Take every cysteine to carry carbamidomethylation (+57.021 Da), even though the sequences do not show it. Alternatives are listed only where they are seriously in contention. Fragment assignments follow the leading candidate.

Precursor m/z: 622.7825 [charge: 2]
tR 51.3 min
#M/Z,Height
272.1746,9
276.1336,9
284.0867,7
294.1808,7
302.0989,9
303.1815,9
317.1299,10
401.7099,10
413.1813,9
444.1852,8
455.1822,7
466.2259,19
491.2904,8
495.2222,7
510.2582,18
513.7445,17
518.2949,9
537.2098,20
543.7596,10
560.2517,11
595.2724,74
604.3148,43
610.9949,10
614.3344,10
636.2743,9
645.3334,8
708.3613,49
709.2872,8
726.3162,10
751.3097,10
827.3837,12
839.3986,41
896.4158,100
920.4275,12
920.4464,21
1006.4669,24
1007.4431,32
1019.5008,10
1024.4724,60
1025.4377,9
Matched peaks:
* 294.1808 = y2 +FK
* 466.2259 = y4 +GD
* 595.2724 = y5 +E
* 708.3613 = y6 +I
* 839.3986 = y7 +M
* 896.4158 = y8 +G
* 1024.4724 = y9 +Q
* 537.2098 = b5
* 1006.4669 = y9-H2O
* 1007.4431 = y9-NH3
* 284.0867 = int. EGD-H2O
* 302.0989 = int. EGD
* 317.1299 = int. QGM
Top candidate: GYQGMIEGDFK
How sure: 99%
Modifications: none
Calculated mass: 1243.5543 Da
Explained intensity: 59%
Bonds covered: 7 of 10
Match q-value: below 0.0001
Species: Flavobacterium johnsoniae
Residues whose order the peaks leave open: G1-Y2, G8-D9, F10-K11

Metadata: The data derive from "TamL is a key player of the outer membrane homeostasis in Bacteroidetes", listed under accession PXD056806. The sample was taken from Flavobacterium johnsoniae. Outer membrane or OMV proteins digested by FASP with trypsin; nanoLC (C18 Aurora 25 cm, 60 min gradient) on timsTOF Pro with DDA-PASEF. The protease here was trypsin. Tandem mass spectra were obtained on timsTOF Pro.